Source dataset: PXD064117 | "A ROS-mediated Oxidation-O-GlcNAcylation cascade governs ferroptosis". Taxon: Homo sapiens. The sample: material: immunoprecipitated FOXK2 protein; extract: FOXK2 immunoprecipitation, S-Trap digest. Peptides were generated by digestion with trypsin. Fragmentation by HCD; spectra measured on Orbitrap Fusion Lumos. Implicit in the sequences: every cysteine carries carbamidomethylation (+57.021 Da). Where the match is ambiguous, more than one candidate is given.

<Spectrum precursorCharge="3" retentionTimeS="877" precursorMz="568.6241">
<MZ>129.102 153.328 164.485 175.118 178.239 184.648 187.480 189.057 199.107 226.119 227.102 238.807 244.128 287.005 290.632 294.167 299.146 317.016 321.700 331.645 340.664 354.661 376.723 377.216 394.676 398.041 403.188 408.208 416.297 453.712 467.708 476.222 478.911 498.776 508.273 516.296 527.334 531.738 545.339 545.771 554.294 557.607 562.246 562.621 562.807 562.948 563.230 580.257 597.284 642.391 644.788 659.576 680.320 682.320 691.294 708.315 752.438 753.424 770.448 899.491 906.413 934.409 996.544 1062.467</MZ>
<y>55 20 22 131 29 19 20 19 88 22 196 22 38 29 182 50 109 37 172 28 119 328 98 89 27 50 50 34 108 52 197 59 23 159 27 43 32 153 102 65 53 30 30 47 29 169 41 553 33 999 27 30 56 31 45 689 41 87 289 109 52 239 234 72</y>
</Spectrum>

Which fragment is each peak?
mz,ion
175.118,y1
199.107,int PE-CO
226.119,int QP
227.102,int PE
290.632,b5++
294.167,b2
321.700,y5++
354.661,b6++
376.723,y6-H2O++
377.216,y6-NH3++
394.676,b7-NH3++
403.188,b7++
408.208,b3
416.297,y3
467.708,b8++
498.776,y8++
527.334,y4-H2O
531.738,b9++
545.339,y4
554.294,y9-NH3++
562.246,b5-H2O
562.621,prec-H2O+++
562.807,y9++
562.948,prec-NH3+++
563.230,b5-NH3
580.257,b5
642.391,y5
644.788,b11++
680.320,a6
691.294,b6-NH3
708.315,b6
752.438,y6-H2O
753.424,y6-NH3
770.448,y6
899.491,y7
906.413,a8
934.409,b8
996.544,y8
1062.467,b9

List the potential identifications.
{"RHNGDQPEQPELKR": "99%"}

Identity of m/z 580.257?
The m/z 580.257 peak is b5, meaning the first 5 residues (RHNGD), charge 1+.

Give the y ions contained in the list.
y1, y3, y4, y5, y6, y7, y8 and y9.